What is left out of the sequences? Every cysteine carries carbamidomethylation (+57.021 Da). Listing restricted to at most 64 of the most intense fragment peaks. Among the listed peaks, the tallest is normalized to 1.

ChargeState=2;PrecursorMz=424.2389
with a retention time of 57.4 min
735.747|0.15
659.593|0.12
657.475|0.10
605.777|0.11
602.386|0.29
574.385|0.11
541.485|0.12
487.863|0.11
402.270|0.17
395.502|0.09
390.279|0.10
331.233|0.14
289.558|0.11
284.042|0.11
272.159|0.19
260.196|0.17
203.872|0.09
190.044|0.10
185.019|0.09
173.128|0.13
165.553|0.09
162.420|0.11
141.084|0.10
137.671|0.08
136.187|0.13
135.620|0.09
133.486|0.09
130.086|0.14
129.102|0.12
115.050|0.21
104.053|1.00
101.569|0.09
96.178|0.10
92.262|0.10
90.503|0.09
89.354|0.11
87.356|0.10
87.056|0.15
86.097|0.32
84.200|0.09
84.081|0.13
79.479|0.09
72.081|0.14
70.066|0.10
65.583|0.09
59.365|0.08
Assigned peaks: [(84.081, "imm K-NH3"), (86.097, "imm L/I"), (87.056, "a2"), (104.053, "imm M"), (115.050, "b2"), (129.102, "y1-H2O"), (130.086, "y1-NH3"), (260.196, "y2"), (272.159, "int. SLA"), (331.233, "y3"), (402.270, "y4"), (602.386, "y6")]
Proposed peptide: GGMSLAALK
P(correct): 0.99
PTMs: none
Calculated monoisotopic mass: 846.4633 Da
Share of listed intensity explained: 46%
Bond coverage: 5 of 8
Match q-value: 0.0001
Measured neutral mass: 846.463 Da

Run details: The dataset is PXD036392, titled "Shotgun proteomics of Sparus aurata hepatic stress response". Species of origin: Sparus aurata. Sample conditions: material: liver; trial: overcrowding; time: 54 days. The proteins were cleaved with trypsin. Recorded on Q Exactive.